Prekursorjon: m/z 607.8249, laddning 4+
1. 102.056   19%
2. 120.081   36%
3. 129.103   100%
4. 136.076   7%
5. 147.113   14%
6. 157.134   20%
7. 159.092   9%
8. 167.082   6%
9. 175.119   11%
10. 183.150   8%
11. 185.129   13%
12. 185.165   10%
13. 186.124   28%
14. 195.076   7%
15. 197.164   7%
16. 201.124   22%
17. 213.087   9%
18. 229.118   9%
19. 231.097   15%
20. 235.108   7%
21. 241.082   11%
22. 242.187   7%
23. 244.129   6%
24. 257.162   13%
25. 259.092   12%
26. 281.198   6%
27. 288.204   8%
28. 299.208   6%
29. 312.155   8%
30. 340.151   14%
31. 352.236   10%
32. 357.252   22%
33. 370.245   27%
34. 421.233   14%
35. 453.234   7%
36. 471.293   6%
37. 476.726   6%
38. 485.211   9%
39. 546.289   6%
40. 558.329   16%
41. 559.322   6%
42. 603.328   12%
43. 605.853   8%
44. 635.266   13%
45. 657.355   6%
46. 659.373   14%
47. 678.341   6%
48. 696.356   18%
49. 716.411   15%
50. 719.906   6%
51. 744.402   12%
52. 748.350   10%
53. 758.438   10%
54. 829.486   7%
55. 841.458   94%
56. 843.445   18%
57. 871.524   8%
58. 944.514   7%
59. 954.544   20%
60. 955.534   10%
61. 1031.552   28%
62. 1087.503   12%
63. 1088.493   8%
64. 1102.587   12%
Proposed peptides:
#1 EEVLKDFEDLAGKLPWSNPLK - 0.99
Chemical formula: C112H174N26O34 | Calculated mass: 2427.2686 Da | Explained intensity: 68% | Protein: tRNA (guanine(6)-N(2))-methyltransferase THUMP3 (THUMPD3, Q9BV44) | Location: 111-131 | Observed mass: 2427.270 Da | Residues whose order the peaks leave open: V3-E8, D9-L10, A11-K13, P19-L20
Assigned peaks: 102.06: a1, 120.08: Imm-F, 129.10: y1-H2O, 147.11: y1, 157.13: internal-LA-CO, 159.09: Imm-W, 185.13: internal-LA, 186.12: internal-GK, 201.12: internal-EV-CO, 229.12: internal-EV, 231.10: a2, 241.08: b2-H2O, 242.19: y2-H2O, 244.13: internal-KD, 257.16: internal-AGK, 259.09: b2, 299.21: internal-GKL, 340.15: b3-H2O, 357.25: y3, 370.25: internal-LAGK, 421.23: y7²⁺, 453.23: b4-H2O, 471.29: y4, 558.33: y5, 603.33: precursor-H2O⁴⁺, 605.85: y11²⁺, 696.36: b6-H2O, 719.91: y13²⁺, 744.40: y6, 841.46: y7, 954.54: y8, 1087.50: b9-H2O, 1088.49: b9-NH3

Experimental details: Sampled organism(s): Homo sapiens. The sample: material: kidney tissue; method: LC-MS/MS, Q Exactive HF. The protease here was trypsin. The method of fragmentation was HCD.